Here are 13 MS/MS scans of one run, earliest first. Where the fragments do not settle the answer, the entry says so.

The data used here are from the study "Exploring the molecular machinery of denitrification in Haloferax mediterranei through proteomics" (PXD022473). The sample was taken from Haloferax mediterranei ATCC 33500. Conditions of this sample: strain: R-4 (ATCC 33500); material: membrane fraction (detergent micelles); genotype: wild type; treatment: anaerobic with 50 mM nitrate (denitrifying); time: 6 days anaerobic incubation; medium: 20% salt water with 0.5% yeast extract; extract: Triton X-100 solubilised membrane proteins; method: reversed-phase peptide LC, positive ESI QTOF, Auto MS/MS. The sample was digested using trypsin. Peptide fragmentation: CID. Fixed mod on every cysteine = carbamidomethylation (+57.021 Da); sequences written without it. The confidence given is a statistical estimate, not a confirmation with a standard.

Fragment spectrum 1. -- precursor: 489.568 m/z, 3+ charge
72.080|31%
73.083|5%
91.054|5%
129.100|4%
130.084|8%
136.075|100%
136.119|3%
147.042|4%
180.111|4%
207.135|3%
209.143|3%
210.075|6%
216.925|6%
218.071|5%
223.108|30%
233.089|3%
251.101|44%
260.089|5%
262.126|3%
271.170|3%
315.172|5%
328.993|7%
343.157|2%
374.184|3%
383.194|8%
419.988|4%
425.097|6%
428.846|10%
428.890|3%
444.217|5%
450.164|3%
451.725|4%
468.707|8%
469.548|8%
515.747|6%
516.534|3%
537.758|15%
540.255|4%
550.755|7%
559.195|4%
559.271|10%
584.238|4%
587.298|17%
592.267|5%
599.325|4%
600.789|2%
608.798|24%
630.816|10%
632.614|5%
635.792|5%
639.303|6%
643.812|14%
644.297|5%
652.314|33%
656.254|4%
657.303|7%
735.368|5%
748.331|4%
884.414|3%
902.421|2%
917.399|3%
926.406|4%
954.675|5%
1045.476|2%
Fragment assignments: 383.194 is y7^2, 902.421 is y8 +H, 451.725 is y8^2, 515.747 is y10^2 +GA, 559.271 is y11^2 +S, 608.798 is y12^2 +V, 652.314 is y13^2 +S, 251.101 is b2 +YS, 129.100 is y1-18, 130.084 is y1-17, 374.184 is y7-18^2, 884.414 is y8-18, 550.755 is y11-17^2, 643.812 is y13-17^2, 233.089 is b2-18, 223.108 is a2, 72.080 is imm V, 136.075 is imm Y, 73.083 is imm V 13C
Candidate peptides:
1. YSVSGAHSDTGSK(+43.01)K: speculative
2. YSVSGAHSDTGSKK(+43.01): speculative

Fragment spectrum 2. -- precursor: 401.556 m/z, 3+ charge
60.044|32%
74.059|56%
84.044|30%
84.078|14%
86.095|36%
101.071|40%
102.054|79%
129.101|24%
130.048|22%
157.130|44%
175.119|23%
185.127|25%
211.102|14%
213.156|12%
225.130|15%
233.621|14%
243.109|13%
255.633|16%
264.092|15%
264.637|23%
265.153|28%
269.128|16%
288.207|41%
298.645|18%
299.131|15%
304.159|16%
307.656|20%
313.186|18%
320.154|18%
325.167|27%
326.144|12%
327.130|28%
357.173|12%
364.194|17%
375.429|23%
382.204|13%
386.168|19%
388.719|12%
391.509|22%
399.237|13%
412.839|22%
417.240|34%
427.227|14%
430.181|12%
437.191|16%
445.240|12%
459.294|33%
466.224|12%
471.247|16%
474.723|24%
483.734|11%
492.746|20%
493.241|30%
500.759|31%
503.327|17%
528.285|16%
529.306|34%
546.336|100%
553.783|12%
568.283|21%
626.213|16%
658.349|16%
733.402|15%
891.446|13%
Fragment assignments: 175.119 is y1 +R, 288.207 is y2 +I, 546.336 is y4 +SK(+43.01), 388.719 is y6^2 +TE, 185.127 is b2 +AL, 313.186 is b3 +Q, 427.227 is b4 +N, 528.285 is b5 +T, 529.306 is y4-17, 265.153 is y4-17^2, 658.349 is y5-17, 500.759 is y8-18^2, 157.130 is a2, 399.237 is a4, 60.044 is imm S, 74.059 is imm T, 84.044 is imm E-18, 86.095 is imm L/I, 101.071 is imm Q, 102.054 is imm E
Candidate peptides:
1. ALQNTESK(+43.01)IR: good
PTMs: carbamylation on K8
Bonds covered: 7 of 9
Species: Haloferax mediterranei

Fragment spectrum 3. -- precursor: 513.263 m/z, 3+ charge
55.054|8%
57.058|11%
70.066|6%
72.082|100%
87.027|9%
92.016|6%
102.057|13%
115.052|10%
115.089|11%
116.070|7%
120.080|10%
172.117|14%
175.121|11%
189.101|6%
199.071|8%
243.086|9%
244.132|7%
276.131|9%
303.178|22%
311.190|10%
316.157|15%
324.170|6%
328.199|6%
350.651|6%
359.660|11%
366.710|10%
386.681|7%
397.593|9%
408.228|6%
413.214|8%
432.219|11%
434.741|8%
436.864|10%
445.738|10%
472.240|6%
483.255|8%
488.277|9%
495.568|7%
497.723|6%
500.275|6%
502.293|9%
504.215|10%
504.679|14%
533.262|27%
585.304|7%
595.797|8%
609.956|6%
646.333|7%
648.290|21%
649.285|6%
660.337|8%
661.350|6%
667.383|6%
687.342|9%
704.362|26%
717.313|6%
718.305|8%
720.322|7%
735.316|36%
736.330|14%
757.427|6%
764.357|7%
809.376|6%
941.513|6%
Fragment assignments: 175.121 is y1 +R, 303.178 is y3 +AG, 432.219 is y4 +E, 533.262 is y5 +T, 648.290 is y6 +D, 735.316 is y7 +S, 316.157 is b3 +GSK(+43.01), 500.275 is b5 +LA, 704.362 is b7 +FG, 445.738 is b9^2 +VS, 717.313 is y7-18, 718.305 is y7-17, 359.660 is y7-17^2, 483.255 is b5-17, 687.342 is b7-17, 276.131 is int AFG, 72.082 is imm V, 120.080 is imm F
Candidate peptides:
1. GSK(+43.01)LAFGVSDTEAGR: tentative
2. (+43.01)-GSKLAFGVSDTEAGR: tentative
Species: Haloferax mediterranei

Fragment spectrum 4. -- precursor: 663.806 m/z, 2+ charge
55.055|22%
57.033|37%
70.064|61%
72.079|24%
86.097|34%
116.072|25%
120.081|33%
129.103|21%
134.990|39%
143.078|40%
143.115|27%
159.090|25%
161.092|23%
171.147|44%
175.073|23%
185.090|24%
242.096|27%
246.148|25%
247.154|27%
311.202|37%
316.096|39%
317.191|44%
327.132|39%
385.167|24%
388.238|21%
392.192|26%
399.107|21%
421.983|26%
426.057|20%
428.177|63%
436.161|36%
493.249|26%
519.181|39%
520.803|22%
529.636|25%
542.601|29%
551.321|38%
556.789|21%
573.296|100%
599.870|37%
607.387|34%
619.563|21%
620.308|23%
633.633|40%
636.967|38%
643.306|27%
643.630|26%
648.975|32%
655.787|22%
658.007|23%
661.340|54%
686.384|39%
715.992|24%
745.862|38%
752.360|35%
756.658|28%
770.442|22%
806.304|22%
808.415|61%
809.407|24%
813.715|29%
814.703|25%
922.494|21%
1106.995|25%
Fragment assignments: no assignments
Candidate peptides: no peptide assigned

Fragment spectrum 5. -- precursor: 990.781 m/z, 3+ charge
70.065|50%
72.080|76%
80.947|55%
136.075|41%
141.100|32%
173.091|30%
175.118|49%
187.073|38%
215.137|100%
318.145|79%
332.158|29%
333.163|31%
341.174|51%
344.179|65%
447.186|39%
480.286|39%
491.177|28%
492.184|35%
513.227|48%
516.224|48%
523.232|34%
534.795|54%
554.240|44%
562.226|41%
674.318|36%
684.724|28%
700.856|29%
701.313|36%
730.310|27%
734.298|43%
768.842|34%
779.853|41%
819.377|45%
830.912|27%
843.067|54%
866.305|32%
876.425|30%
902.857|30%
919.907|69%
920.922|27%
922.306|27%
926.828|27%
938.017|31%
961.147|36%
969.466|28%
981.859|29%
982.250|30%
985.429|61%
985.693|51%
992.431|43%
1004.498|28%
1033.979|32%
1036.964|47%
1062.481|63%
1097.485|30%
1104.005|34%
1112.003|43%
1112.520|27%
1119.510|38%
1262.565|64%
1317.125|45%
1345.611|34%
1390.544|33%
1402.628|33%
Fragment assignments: 175.118 is y1 +R, 1004.498 is y9, 1119.510 is y10 +D, 919.907 is y16^2, 969.466 is y17^2 +V, 1033.979 is y18^2 +E, 1062.481 is y19^2 +G, 1112.003 is y20^2 +V, 1262.565 is y23^2 +DSV, 332.158 is b3 +APY, 447.186 is b4 +D, 730.310 is b7-18, 141.100 is a2, 491.177 is int PYDD, 70.065 is imm P, 72.080 is imm V, 136.075 is imm Y
Candidate peptides:
1. APYDDSVVGEVPLCTPEDVQSTVDEAR and a sodium ion in place of a proton (+21.982 Da), position not fixed by the fragments: tentative

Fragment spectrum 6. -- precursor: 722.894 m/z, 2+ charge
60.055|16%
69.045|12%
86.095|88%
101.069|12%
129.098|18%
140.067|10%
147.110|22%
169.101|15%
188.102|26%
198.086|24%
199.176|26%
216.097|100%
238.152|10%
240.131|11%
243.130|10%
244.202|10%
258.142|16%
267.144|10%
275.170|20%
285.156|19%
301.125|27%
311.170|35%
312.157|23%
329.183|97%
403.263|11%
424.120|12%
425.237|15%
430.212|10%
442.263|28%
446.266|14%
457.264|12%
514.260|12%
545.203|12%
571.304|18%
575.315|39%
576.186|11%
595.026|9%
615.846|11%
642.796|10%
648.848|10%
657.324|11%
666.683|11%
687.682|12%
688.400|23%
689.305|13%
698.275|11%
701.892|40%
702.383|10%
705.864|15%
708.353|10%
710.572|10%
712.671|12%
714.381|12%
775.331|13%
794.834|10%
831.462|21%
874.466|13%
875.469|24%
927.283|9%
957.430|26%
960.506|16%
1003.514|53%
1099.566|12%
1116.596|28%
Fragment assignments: 147.110 is y1 +K, 275.170 is y2 +Q, 446.266 is y3 +K(+43.01), 575.315 is y4 +E, 688.400 is y5 +L, 874.466 is y6 +W, 1003.514 is y7 +E, 1116.596 is y8 +I, 216.097 is b2 +NT, 329.183 is b3 +L, 442.263 is b4 +I, 571.304 is b5 +E, 258.142 is y2-17, 1099.566 is y8-17, 198.086 is b2-18, 311.170 is b3-18, 312.157 is b3-17, 425.237 is b4-17, 188.102 is a2, 714.381 is p-17^2, 243.130 is int IE, 457.264 is int TLIE, 86.095 is imm L/I
Candidate peptides:
1. NTLIEWLEK(+43.01)QK: good
PTMs: carbamylation on K9
Bonds covered: 9 of 10

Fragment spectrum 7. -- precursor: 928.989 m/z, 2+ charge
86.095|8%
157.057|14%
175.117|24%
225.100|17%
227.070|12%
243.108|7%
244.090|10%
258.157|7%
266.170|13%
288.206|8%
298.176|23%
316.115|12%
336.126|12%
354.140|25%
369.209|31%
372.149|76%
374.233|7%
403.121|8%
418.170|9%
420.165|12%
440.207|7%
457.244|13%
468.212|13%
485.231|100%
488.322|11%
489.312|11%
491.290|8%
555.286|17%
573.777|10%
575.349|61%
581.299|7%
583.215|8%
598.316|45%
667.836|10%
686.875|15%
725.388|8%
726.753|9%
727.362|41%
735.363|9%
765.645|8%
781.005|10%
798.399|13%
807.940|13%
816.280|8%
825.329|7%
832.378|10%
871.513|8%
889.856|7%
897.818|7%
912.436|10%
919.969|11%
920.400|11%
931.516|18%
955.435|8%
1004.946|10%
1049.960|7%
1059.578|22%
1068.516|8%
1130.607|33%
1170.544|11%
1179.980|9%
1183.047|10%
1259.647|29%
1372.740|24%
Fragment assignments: 175.117 is y1 +R, 288.206 is y2 +L, 488.322 is y4 +TV, 575.349 is y5 +S, 931.516 is y9, 1059.578 is y10 +Q, 1130.607 is y11 +A, 1259.647 is y12 +E, 1372.740 is y13 +L, 686.875 is y13^2, 244.090 is b2 +(+27.99)-QS, 372.149 is b3 +Q, 485.231 is b4 +I, 598.316 is b5 +L, 727.362 is b6 +E, 798.399 is b7 +A, 227.070 is b2-17, 354.140 is b3-18, 468.212 is b4-17, 581.299 is b5-17, 919.969 is p-18^2, 86.095 is imm L/I
Candidate peptides:
1. (+27.99)-QSQILEAQGDAISTVLR: good
PTMs: formylation on the N-terminus
Bonds covered: 11 of 16
Species: Haloferax mediterranei

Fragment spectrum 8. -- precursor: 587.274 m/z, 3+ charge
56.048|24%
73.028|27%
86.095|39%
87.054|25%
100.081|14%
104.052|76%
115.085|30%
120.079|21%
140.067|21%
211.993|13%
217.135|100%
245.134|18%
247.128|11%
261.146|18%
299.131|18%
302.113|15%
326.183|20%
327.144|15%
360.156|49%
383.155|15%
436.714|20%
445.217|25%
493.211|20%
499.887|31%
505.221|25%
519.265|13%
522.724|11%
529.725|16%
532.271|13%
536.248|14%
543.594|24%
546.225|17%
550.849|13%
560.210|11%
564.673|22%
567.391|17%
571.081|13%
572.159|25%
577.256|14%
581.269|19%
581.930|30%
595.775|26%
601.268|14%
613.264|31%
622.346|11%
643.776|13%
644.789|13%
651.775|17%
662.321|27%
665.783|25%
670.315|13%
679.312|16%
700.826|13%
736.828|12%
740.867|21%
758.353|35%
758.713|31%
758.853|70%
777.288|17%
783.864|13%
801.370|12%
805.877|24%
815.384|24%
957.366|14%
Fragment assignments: no assignments
Candidate peptides: no confident match

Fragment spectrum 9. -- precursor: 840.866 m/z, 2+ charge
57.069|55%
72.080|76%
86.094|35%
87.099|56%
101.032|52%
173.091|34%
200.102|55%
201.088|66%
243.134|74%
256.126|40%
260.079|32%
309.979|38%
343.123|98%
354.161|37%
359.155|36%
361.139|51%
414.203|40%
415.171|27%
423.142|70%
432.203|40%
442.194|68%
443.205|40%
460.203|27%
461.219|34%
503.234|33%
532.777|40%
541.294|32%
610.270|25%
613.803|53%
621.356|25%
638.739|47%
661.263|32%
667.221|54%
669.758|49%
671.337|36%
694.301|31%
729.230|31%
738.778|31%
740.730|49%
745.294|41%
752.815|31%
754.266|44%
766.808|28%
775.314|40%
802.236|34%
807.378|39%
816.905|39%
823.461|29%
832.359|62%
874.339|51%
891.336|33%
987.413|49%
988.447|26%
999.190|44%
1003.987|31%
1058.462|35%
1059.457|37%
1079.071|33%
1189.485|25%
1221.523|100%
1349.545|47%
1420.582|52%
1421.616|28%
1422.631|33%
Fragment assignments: 461.219 is y4, 745.294 is y6 +D(+21.98)F, 874.339 is y7 +E, 987.413 is y8 +L, 1058.462 is y9 +A, 1221.523 is y10 +Y, 361.139 is b4, 460.203 is b5 +V, 694.301 is b7 +YA, 807.378 is b8 +L, 1349.545 is b12, 1420.582 is b13 +A, 243.134 is y2-18, 443.205 is y4-18, 343.123 is b4-18, 442.194 is b5-18, 832.359 is p-17^2, 72.080 is imm V, 86.094 is imm L/I, 1059.457 is y9 13C
Candidate peptides:
1. GSDTVYALEDFEAEL with a sodium ion in place of a proton (+21.982 Da); the site is not settled: good
Species: Haloferax mediterranei

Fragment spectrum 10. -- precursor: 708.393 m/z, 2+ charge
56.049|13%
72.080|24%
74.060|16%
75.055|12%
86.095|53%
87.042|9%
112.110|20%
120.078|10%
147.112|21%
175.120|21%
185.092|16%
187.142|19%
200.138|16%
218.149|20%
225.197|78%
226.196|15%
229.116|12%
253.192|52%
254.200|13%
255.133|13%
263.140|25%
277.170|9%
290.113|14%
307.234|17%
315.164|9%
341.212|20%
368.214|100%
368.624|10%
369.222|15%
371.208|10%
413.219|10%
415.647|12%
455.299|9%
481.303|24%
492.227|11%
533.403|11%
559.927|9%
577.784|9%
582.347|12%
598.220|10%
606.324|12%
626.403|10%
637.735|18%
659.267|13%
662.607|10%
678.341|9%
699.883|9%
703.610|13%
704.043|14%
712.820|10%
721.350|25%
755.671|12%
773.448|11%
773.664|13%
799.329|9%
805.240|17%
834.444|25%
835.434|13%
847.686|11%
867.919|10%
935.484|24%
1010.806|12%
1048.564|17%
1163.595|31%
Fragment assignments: 147.112 is y1 +K, 218.149 is y2 +A, 606.324 is y6, 721.350 is y7 +D, 834.444 is y8 +L, 935.484 is y9 +T, 1048.564 is y10 +I, 1163.595 is y11 +D, 253.192 is b2 +(+26.02)-LL, 368.214 is b3 +D, 481.303 is b4 +I, 582.347 is b5 +T, 200.138 is y2-18, 225.197 is a2, 699.883 is p-17^2, 229.116 is int LD, 74.060 is imm T, 86.095 is imm L/I
Candidate peptides:
1. (+26.02)-LLDITLDGSIMAK: good
PTMs: an acetaldehyde adduct on the N-terminus
Bonds covered: 8 of 12
Species: Haloferax mediterranei

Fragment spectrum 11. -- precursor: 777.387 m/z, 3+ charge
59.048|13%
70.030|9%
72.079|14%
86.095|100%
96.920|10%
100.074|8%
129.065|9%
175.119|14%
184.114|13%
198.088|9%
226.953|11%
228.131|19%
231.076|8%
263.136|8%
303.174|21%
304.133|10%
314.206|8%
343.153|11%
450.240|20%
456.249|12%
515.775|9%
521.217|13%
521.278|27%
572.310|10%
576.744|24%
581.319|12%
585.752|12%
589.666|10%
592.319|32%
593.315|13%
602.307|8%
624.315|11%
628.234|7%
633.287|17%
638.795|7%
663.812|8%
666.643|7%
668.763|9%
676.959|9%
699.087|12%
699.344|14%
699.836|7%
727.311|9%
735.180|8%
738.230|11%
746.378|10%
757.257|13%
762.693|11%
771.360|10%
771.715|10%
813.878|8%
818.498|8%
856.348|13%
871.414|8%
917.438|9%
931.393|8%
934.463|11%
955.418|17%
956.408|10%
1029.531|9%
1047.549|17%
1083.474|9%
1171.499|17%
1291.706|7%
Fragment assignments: 175.119 is y1 +R, 303.174 is y2 +Q, 450.240 is y3 +F, 521.278 is y4 +A, 592.319 is y5 +A, 934.463 is y8 +DNI, 1047.549 is y9 +L, 628.234 is b5, 727.311 is b6 +V, 856.348 is b7 +E, 955.418 is b8 +V, 1083.474 is b9 +Q, 585.752 is b10^2 +S, 917.438 is y8-17, 1029.531 is y9-18, 515.775 is y9-17^2, 572.310 is y10-17^2, 576.744 is b10-18^2, 633.287 is b11-18^2, 771.715 is p-17^3, 314.206 is int SLL, 72.079 is imm V, 86.095 is imm L/I
Candidate peptides:
1. (+27.99)-EEFHGVEVQSLLDNIAAFQR: fair

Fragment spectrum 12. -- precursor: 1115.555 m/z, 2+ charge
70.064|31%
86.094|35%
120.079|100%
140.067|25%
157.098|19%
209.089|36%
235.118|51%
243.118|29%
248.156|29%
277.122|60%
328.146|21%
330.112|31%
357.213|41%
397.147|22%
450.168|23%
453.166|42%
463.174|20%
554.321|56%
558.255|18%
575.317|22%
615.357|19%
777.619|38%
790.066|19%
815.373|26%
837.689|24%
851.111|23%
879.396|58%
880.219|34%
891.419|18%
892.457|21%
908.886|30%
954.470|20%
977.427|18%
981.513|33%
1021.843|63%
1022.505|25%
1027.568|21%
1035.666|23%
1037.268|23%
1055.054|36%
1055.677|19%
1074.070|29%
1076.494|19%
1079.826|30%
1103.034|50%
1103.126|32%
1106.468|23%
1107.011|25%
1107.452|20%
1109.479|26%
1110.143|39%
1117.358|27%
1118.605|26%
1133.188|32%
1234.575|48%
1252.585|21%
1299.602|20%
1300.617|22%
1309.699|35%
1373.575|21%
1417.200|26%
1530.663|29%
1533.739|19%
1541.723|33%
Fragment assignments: no assignments
Candidate peptides: no peptide assigned

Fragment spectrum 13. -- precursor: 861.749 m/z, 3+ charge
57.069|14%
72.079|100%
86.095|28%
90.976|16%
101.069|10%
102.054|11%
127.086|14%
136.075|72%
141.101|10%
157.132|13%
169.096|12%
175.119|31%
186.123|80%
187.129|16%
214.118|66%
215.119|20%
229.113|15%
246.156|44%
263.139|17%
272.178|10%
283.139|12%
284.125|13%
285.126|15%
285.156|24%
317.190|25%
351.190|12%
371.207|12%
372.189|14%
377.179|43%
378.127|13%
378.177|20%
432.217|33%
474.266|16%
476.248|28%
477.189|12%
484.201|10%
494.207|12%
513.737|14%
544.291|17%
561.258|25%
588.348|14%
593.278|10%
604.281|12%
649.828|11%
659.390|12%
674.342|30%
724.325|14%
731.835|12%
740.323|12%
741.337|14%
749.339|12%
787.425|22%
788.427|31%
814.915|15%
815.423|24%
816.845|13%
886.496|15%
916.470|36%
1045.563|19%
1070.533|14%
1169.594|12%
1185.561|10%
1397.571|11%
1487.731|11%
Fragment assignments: 175.119 is y1 +R, 246.156 is y2 +A, 317.190 is y3 +A, 432.217 is y4 +D, 561.258 is y5 +E, 674.342 is y6 +L, 787.425 is y7 +L, 916.470 is y8 +E, 544.291 is y9^2 +K(+43.01), 1487.731 is y13, 1185.561 is y21^2, 214.118 is b2 +NV, 285.156 is b3 +A, 372.189 is b4 +S, 1397.571 is b13, 1070.533 is y9-17, 1169.594 is y10-17, 649.828 is y11-17^2, 186.123 is a2, 72.079 is imm V, 86.095 is imm L/I, 102.054 is imm E, 136.075 is imm Y, 187.129 is a2 13C, 215.119 is b2 13C
Candidate peptides:
1. NVASDFYDALDGEVK(+43.01)ELLEDAAR: good
PTMs: carbamylation on K15
Bonds covered: 14 of 22
Species: Haloferax mediterranei